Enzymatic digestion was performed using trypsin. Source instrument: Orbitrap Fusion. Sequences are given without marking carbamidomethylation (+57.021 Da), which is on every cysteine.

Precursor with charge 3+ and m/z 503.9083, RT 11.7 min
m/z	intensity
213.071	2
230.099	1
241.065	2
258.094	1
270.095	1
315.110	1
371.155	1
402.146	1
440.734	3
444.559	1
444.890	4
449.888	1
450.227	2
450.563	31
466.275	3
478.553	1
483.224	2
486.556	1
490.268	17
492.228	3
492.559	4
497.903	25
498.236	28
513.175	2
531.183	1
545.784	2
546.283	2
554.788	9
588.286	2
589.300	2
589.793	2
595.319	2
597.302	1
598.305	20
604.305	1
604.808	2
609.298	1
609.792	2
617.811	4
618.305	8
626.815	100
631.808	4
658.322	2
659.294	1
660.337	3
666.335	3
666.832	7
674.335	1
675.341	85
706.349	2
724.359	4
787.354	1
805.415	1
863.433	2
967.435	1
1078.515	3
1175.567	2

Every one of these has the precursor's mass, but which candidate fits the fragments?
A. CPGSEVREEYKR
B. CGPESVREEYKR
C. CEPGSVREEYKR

A
Tally of matched b and y ions: 12 for A, 9 for B and 7 for C.

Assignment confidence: confident
Assignments: 626.815 (y10^2+) | 675.341 (y11^2+) | 450.563 (y11^3+) | 498.236 (p-NH3^3+) | 497.903 (p-H2O^3+) | 598.305 (y9^2+) | 490.268 (y7^2+) | 554.788 (y8^2+) | 618.305 (y10-NH3^2+) | 666.832 (y11-NH3^2+) | 617.811 (y10-H2O^2+) | 724.359 (y5) | 440.734 (y6^2+) | 466.275 (y3) | 666.335 (y11-H2O^2+) | 589.793 (y9-NH3^2+) | 513.175 (b5-H2O) | 595.319 (y4) | 863.433 (y6-NH3) | 589.300 (y9-H2O^2+) | 706.349 (y5-H2O) | 545.784 (y8-H2O^2+) | 371.155 (internal PGSE) | 531.183 (b5) | 402.146 (b4) | 659.294 (b11-H2O^2+) | 315.110 (b3)